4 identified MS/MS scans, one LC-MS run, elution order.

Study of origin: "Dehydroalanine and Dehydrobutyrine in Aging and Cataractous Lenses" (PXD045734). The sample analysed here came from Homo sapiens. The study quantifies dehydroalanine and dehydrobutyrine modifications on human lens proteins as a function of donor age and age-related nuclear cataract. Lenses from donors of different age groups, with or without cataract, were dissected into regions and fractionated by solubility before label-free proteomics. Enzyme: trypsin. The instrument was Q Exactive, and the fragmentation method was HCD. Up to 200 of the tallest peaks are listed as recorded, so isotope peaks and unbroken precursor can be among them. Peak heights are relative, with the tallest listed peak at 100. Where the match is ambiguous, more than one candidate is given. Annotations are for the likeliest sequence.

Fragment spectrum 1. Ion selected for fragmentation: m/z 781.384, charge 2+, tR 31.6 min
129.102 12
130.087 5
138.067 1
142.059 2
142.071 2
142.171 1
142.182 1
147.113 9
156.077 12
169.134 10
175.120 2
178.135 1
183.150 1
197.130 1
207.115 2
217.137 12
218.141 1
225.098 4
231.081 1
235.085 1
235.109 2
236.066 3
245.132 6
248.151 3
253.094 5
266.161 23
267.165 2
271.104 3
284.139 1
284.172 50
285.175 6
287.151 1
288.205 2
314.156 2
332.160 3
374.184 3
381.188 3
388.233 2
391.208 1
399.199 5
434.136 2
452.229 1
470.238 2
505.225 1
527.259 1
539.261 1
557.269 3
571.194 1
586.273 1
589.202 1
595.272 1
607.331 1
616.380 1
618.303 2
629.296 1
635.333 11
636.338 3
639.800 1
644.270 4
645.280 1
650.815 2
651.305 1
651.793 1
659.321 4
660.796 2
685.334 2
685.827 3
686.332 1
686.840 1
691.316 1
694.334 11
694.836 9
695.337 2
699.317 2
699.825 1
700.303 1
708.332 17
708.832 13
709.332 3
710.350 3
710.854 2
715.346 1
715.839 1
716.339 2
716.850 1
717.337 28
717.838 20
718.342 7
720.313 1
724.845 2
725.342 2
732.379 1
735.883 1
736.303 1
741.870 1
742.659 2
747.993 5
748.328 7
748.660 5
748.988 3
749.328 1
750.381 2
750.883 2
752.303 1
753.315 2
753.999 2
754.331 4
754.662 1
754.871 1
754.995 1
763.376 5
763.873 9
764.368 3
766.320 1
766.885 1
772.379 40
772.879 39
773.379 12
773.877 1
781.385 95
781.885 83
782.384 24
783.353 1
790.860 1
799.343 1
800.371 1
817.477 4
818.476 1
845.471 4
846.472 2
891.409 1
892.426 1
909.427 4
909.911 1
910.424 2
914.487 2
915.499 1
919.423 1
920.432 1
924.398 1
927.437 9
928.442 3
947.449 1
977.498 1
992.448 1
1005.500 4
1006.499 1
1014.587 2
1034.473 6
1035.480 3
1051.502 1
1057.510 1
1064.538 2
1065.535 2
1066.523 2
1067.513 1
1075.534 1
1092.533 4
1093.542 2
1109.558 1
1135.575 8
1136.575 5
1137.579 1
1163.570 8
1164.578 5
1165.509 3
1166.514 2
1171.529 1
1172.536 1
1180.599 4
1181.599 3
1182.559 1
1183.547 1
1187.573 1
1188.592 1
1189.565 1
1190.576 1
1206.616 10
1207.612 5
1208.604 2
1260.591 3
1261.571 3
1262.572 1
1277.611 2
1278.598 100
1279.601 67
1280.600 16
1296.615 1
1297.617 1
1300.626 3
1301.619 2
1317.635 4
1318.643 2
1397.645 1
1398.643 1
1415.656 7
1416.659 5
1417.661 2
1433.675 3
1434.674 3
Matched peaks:
| m/z | ion |
|---|---|
| 129.10 | y1-H2O |
| 130.09 | y1-NH3 |
| 147.11 | y1 |
| 207.12 | int SF-CO |
| 217.14 | a2 |
| 218.14 | a2 isotope |
| 225.10 | int N(+0.98)H-CO |
| 235.11 | int SF |
| 245.13 | b2 |
| 253.09 | int N(+0.98)H |
| 266.16 | y2-H2O |
| 267.17 | y2-H2O isotope |
| 284.17 | y2 |
| 285.18 | y2 isotope |
| 314.16 | b3-H2O |
| 332.16 | b3 |
| 381.19 | y3-H2O |
| 391.21 | int SFR |
| 399.20 | y3 |
| 434.14 | int C(+57.02)SAN(+0.98) |
| 470.24 | y4 |
| 539.26 | y5-H2O |
| 557.27 | y5 |
| 618.30 | b5-NH3 |
| 635.33 | b5 |
| 636.34 | b5 isotope |
| 639.80 | b11(2+) |
| 644.27 | int PIC(+57.02)SAN(+0.98) |
| 650.82 | y11-NH3(2+) |
| 659.32 | y11(2+) |
| 708.33 | b12(2+) |
| 708.83 | b12(2+) isotope |
| 709.33 | b12(2+) 2nd isotope |
| 715.84 | y12-H2O(2+) |
| 716.34 | y12-H2O(2+) isotope |
| 724.85 | y12(2+) |
| 725.34 | y12(2+) isotope |
| 732.38 | b6 |
| 772.38 | prec-H2O(2+) |
| 772.88 | prec-H2O(2+) isotope |
| 773.38 | prec-H2O(2+) 2nd isotope |
| 773.88 | prec-H2O(2+) 3rd isotope |
| 781.39 | prec(2+) |
| 781.89 | prec(2+) isotope |
| 782.38 | prec(2+) 2nd isotope |
| 817.48 | a7 |
| 818.48 | a7 isotope |
| 845.47 | b7 |
| 846.47 | b7 isotope |
| 909.43 | y8-H2O |
| 910.42 | y8-H2O isotope |
| 927.44 | y8 |
| 928.44 | y8 isotope |
| 1005.50 | b8 |
| 1006.50 | b8 isotope |
| 1064.54 | a9 |
| 1065.54 | a9 isotope |
| 1092.53 | b9 |
| 1093.54 | b9 isotope |
| 1135.58 | a10 |
| 1136.58 | a10 isotope |
| 1137.58 | a10 2nd isotope |
| 1163.57 | b10 |
| 1164.58 | b10 isotope |
| 1260.59 | b11-H2O |
| 1261.57 | b11-NH3 |
| 1262.57 | b11-NH3 isotope |
| 1278.60 | b11 |
| 1279.60 | b11 isotope |
| 1280.60 | b11 2nd isotope |
| 1317.64 | y11 |
| 1318.64 | y11 isotope |
| 1397.65 | b12-H2O |
| 1398.64 | b12-H2O isotope |
| 1415.66 | b12 |
| 1416.66 | b12 isotope |
| 1417.66 | b12 2nd isotope |
Assignment: LMSFRPIC(+57.02)SAN(+0.98)HK
Confidence in the match: 0.99
Share of listed intensity explained: 73%
Protein match: Beta-crystallin A3 (CRYBA1, P05813)

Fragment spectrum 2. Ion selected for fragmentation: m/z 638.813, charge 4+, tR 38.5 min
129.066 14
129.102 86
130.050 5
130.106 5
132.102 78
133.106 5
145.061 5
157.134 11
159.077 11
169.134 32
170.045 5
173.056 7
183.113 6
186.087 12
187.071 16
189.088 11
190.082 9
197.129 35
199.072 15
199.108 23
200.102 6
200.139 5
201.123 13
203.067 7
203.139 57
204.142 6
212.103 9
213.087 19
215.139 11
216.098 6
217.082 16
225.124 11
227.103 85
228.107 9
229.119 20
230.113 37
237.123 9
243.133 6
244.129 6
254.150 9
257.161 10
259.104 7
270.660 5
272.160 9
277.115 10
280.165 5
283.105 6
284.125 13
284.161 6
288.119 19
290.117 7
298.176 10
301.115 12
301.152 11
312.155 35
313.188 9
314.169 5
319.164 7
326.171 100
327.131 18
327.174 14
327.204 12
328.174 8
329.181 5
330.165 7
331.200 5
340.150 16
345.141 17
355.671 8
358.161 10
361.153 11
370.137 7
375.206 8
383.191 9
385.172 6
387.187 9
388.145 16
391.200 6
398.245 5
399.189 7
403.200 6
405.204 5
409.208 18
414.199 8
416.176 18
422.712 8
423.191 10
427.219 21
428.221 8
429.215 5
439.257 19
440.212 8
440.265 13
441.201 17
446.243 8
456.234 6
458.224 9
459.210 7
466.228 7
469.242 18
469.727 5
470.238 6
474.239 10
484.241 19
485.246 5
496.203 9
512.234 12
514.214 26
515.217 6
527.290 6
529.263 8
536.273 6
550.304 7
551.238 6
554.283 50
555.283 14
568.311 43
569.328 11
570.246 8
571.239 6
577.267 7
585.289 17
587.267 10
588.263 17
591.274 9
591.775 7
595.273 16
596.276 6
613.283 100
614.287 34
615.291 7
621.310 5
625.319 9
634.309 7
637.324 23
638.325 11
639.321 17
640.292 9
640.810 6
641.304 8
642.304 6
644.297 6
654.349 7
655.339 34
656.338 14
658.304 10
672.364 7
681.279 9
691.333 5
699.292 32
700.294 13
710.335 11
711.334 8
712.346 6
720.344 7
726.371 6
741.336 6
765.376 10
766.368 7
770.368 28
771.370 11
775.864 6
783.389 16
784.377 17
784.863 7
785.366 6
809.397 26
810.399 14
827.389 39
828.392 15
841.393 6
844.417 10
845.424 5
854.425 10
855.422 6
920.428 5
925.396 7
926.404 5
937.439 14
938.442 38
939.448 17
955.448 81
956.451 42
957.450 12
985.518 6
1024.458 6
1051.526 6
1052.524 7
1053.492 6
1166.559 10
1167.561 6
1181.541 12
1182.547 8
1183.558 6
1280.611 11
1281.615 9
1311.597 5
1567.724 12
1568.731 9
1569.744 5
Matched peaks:
| m/z | ion |
|---|---|
| 129.07 | b2 |
| 132.10 | y1 |
| 133.11 | y1 isotope |
| 203.14 | y2 |
| 204.14 | y2 isotope |
| 257.16 | b3 |
| 284.13 | int GEP |
| 288.12 | int TGE |
| 301.12 | int N(+0.98)GQ |
| 301.15 | int TQA |
| 312.16 | int PDV |
| 313.19 | y3-H2O |
| 314.17 | y3-NH3 |
| 326.17 | int PEV |
| 327.13 | int N(+0.98)TQ-H2O |
| 327.17 | int PEV isotope |
| 330.17 | int EVT |
| 331.20 | y3 |
| 340.15 | int ELN(+0.98)-H2O |
| 345.14 | int N(+0.98)TQ |
| 358.16 | int ELN(+0.98) |
| 383.19 | int GEPV |
| 385.17 | int TGEP |
| 387.19 | int EVTG |
| 388.15 | int SN(+0.98)GQ |
| 399.19 | int PDVS |
| 414.20 | b9(2+) |
| 416.18 | int N(+0.98)TQA |
| 427.22 | int PEVT |
| 428.22 | int PEVT isotope |
| 439.26 | int PVEL |
| 458.22 | int LN(+0.98)TQ |
| 459.21 | int ELN(+0.98)T |
| 469.24 | b5 |
| 484.24 | int PEVTG |
| 485.25 | int PEVTG isotope |
| 514.21 | int PDVSN(+0.98) |
| 515.22 | int PDVSN(+0.98) isotope |
| 529.26 | y5-H2O |
| 550.30 | b6-H2O |
| 554.28 | int PVELN(+0.98) |
| 555.28 | int PVELN(+0.98) isotope |
| 568.31 | b6 |
| 571.24 | int PDVSN(+0.98)G |
| 591.27 | b12(2+) |
| 591.78 | b12(2+) isotope |
| 613.28 | int PEVTGE |
| 614.29 | int PEVTGE isotope |
| 615.29 | int PEVTGE 2nd isotope |
| 634.31 | prec-H2O(4+) |
| 640.81 | b13(2+) |
| 655.34 | b7 |
| 656.34 | b7 isotope |
| 691.33 | b14(2+) |
| 770.37 | b8 |
| 771.37 | b8 isotope |
| 827.39 | b9 |
| 828.39 | b9 isotope |
| 937.44 | b10-H2O |
| 938.44 | b19-NH3(2+) |
| 955.45 | b10 |
| 956.45 | b10 isotope |
| 957.45 | b10 2nd isotope |
| 985.52 | y9 |
| 1166.56 | b23-H2O(2+) |
| 1181.54 | b12 |
| 1182.55 | b12 isotope |
| 1183.56 | b12 2nd isotope |
| 1280.61 | b13 |
| 1281.62 | b13 isotope |
| 1567.72 | b16 |
| 1568.73 | b16 isotope |
| 1569.74 | b16 2nd isotope |
Assignment: GAKPDVSN(+0.98)GQPEVTGEPVELN(+0.98)TQAL
Confidence in the match: 0.85
Close rivals: GAKPDVSN(+0.98)GQPEVTGEPVELNTQ(+0.98)AL (confidence 0.10)
The fragments leave the site open.
Share of listed intensity explained: 50%
Protein match: Lens fiber major intrinsic protein (MIP, P30301)

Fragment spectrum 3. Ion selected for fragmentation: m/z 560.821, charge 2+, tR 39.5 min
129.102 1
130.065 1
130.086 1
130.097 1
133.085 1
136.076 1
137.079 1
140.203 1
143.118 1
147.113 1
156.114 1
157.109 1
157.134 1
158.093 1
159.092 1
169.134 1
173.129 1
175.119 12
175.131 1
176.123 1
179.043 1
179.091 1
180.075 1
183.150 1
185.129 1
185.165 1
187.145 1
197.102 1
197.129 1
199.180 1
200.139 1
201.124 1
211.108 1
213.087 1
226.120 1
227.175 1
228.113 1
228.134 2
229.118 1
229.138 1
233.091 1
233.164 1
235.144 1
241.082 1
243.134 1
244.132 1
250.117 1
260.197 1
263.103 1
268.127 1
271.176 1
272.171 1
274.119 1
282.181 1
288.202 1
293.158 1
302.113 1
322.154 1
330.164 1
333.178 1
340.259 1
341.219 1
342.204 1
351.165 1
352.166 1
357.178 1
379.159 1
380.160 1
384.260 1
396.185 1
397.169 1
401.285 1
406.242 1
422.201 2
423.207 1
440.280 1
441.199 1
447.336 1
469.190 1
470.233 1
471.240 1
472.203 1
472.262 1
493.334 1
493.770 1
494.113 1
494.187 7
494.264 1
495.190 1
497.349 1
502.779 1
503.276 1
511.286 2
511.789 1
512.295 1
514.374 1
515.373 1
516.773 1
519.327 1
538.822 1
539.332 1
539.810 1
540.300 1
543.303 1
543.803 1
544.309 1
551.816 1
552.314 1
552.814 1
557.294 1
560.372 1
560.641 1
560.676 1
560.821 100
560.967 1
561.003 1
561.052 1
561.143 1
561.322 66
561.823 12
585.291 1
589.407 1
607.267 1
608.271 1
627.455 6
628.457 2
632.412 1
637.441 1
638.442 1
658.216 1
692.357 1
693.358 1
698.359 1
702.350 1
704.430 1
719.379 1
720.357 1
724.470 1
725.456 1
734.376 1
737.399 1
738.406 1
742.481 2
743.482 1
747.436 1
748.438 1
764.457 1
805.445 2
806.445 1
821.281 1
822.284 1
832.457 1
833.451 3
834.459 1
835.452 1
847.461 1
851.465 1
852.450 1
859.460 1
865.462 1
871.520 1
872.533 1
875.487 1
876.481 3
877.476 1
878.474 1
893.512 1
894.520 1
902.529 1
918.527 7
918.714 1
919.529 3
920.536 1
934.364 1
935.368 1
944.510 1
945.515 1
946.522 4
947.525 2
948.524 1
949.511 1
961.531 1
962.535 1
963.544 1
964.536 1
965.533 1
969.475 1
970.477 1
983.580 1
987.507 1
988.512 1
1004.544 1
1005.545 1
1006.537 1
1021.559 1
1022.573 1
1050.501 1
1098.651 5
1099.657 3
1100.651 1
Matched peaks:
| m/z | ion |
|---|---|
| 157.11 | y1-H2O |
| 158.09 | y1-NH3 |
| 175.12 | y1 |
| 176.12 | y1 isotope |
| 199.18 | int II-CO |
| 200.14 | a2 |
| 201.12 | int DI-CO |
| 211.11 | b2-NH3 |
| 227.18 | int II |
| 228.13 | b2 |
| 229.12 | int DI |
| 229.14 | b2 isotope |
| 271.18 | y2-NH3 |
| 288.20 | y2 |
| 340.26 | int IIL |
| 342.20 | int DII |
| 351.17 | a3 |
| 352.17 | a3 isotope |
| 379.16 | b3 |
| 380.16 | b3 isotope |
| 384.26 | y3-NH3 |
| 401.29 | y3 |
| 494.19 | b4 |
| 495.19 | b4 isotope |
| 497.35 | y4-NH3 |
| 502.78 | y8-NH3(2+) |
| 503.28 | y8-NH3(2+) isotope |
| 511.29 | y8(2+) |
| 511.79 | y8(2+) isotope |
| 512.30 | y8(2+) 2nd isotope |
| 514.37 | y4 |
| 515.37 | y4 isotope |
| 551.82 | prec-H2O(2+) |
| 552.31 | prec-H2O(2+) isotope |
| 552.81 | prec-H2O(2+) 2nd isotope |
| 560.82 | prec(2+) |
| 607.27 | b5 |
| 608.27 | b5 isotope |
| 627.46 | y5 |
| 628.46 | y5 isotope |
| 692.36 | a6 |
| 693.36 | a6 isotope |
| 702.35 | b6-H2O |
| 720.36 | b6 |
| 724.47 | y6-H2O |
| 725.46 | y6-NH3 |
| 742.48 | y6 |
| 743.48 | y6 isotope |
| 805.45 | a7 |
| 806.45 | a7 isotope |
| 833.45 | b7 |
| 834.46 | b7 isotope |
| 875.49 | y7-H2O |
| 876.48 | y7-NH3 |
| 893.51 | y7 |
| 894.52 | y7 isotope |
| 918.53 | a8 |
| 919.53 | a8 isotope |
| 920.54 | a8 2nd isotope |
| 946.52 | b8 |
| 947.53 | b8 isotope |
| 948.52 | b8 2nd isotope |
| 1004.54 | y8-NH3 |
| 1005.55 | y8-NH3 isotope |
| 1021.56 | y8 |
Assignment: VQEDIILLR + a sodium ion in place of a proton (+21.982 Da) (site open)
Confidence in the match: 0.90
Protein match: Lactase-like protein (LCTL, Q6UWM7)

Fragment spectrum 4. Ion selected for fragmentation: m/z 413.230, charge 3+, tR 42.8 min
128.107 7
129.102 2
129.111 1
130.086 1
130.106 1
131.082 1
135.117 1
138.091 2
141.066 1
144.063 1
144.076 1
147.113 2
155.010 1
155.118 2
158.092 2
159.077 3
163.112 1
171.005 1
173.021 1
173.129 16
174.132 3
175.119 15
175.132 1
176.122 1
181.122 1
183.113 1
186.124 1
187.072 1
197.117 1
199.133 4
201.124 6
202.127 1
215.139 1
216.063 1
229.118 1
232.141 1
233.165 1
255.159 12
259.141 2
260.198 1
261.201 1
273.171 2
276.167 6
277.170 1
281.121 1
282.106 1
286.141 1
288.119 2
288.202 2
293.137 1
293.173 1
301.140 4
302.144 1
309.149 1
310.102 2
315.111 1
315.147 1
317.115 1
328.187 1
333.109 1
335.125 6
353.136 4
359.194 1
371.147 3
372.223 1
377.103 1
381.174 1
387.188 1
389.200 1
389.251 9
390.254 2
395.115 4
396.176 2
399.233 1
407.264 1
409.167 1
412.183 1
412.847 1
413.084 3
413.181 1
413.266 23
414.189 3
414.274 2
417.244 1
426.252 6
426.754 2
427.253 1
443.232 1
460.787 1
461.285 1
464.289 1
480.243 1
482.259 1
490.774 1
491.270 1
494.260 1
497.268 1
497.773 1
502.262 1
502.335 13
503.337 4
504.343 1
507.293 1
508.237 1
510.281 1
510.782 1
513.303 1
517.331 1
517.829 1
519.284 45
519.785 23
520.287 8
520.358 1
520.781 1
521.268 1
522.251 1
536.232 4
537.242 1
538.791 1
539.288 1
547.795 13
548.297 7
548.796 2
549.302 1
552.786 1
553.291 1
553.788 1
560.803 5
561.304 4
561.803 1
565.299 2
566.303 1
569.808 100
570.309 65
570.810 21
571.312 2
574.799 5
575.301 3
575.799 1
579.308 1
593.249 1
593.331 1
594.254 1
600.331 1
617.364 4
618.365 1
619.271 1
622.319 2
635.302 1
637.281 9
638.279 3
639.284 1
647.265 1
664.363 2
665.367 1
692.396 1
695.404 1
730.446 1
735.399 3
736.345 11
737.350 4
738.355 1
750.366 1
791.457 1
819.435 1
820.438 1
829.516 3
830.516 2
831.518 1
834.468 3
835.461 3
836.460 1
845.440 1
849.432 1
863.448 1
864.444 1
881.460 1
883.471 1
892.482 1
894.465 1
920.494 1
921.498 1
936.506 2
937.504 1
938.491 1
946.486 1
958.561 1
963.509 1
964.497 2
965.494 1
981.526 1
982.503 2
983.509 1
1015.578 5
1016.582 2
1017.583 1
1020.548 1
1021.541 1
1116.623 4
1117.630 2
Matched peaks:
| m/z | ion |
|---|---|
| 131.08 | int TG-CO |
| 141.07 | int TG-H2O |
| 158.09 | y1-NH3 |
| 159.08 | int TG |
| 173.13 | a2 |
| 174.13 | a2 isotope |
| 175.12 | y1 |
| 176.12 | y1 isotope |
| 183.11 | b2-H2O |
| 186.12 | y3-H2O(2+) |
| 201.12 | b2 |
| 202.13 | b2 isotope |
| 215.14 | int LT |
| 229.12 | int LD |
| 259.14 | y2-NH3 |
| 276.17 | y2 |
| 277.17 | y2 isotope |
| 310.10 | int TGE(+21.98) |
| 328.19 | int VLD |
| 372.22 | y3-NH3 |
| 381.17 | a4 |
| 389.25 | y3 |
| 390.25 | y3 isotope |
| 409.17 | b4 |
| 480.24 | a5 |
| 482.26 | y8-NH3(2+) |
| 490.77 | y8(2+) |
| 502.34 | y4 |
| 503.34 | y4 isotope |
| 504.34 | y4 2nd isotope |
| 508.24 | b5 |
| 510.28 | y9-H2O(2+) |
| 510.78 | y9-H2O(2+) isotope |
| 519.28 | y9(2+) |
| 519.79 | y9(2+) isotope |
| 520.29 | y9(2+) 2nd isotope |
| 560.80 | y10-H2O(2+) |
| 561.30 | y10-H2O(2+) isotope |
| 561.80 | y10-H2O(2+) 2nd isotope |
| 569.81 | y10(2+) |
| 570.31 | y10(2+) isotope |
| 570.81 | y10(2+) 2nd isotope |
| 571.31 | y10(2+) 3rd isotope |
| 600.33 | y5-NH3 |
| 617.36 | y5 |
| 618.37 | y5 isotope |
| 730.45 | y6 |
| 736.35 | b7 |
| 737.35 | b7 isotope |
| 738.36 | b7 2nd isotope |
| 829.52 | y7 |
| 830.52 | y7 isotope |
| 831.52 | y7 2nd isotope |
| 849.43 | b8 |
| 963.51 | y8-NH3 |
Assignment: VTGEVLDILTR with a sodium ion in place of a proton (+21.982 Da) (unlocalised)
Confidence in the match: 0.90
Protein match: Flotillin-1 (FLOT1, O75955)